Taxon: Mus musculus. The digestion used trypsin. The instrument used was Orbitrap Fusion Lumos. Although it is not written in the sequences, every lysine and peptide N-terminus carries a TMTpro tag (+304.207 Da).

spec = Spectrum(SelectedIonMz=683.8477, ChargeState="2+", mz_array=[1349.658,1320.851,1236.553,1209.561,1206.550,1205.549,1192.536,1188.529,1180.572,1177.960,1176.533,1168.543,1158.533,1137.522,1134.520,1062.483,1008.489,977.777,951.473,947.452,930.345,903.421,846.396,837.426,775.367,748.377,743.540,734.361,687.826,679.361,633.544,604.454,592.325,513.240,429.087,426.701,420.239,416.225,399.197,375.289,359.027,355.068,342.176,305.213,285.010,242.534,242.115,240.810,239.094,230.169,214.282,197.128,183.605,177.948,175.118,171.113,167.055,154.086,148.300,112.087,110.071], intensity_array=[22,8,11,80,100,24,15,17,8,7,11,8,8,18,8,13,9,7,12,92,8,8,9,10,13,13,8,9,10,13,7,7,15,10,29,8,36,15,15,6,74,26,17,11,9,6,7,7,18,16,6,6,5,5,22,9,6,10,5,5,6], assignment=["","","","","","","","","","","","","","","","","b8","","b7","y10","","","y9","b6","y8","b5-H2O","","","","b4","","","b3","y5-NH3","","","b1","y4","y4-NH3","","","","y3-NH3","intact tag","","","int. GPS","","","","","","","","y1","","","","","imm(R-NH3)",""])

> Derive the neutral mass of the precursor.
1365.681 Da, i.e. (m/z − 1.00728) × 2.

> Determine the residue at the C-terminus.
R = arginine.

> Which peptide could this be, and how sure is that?
DTASSANGPSR
Conf.: confident

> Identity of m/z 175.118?
The peak at m/z 175.118 belongs to y1, i.e. the last residue (R), charge 1+.

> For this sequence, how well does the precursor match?
m/z (calc) = 683.8477; error = 0.0 ppm.

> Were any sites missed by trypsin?
No missed cleavages.